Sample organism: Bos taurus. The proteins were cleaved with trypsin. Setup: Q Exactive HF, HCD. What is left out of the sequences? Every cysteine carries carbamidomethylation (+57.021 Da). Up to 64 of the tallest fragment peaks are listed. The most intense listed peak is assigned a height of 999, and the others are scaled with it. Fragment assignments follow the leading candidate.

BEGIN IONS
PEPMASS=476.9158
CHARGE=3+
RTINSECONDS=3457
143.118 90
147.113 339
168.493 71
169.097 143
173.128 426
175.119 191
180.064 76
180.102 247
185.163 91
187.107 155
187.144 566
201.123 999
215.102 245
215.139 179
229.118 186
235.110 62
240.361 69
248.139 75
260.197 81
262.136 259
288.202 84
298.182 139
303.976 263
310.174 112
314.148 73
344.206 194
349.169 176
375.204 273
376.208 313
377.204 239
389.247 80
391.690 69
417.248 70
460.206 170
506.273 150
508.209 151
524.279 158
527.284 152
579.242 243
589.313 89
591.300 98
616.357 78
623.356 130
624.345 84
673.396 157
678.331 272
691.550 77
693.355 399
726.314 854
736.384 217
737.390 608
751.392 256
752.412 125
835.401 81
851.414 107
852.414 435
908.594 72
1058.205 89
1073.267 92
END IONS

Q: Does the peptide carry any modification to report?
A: None.

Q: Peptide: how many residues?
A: Its length is 13 residues.

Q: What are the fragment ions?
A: [(147.113, "y1"), (173.128, "a2"), (201.123, "b2"), (262.136, "y2"), (349.169, "y3"), (376.208, "b7(2+)"), (460.206, "y4-H2O"), (506.273, "b5-H2O"), (524.279, "b5"), (591.300, "y5"), (623.356, "b6"), (678.331, "y6")]

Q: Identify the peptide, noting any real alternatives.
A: SLHSVVQSLESDK, 99%

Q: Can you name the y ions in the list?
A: y1, y2, y3, y5 and y6.

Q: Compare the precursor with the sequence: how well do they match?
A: Theoretical m/z 476.9158; mass error 0.0 ppm.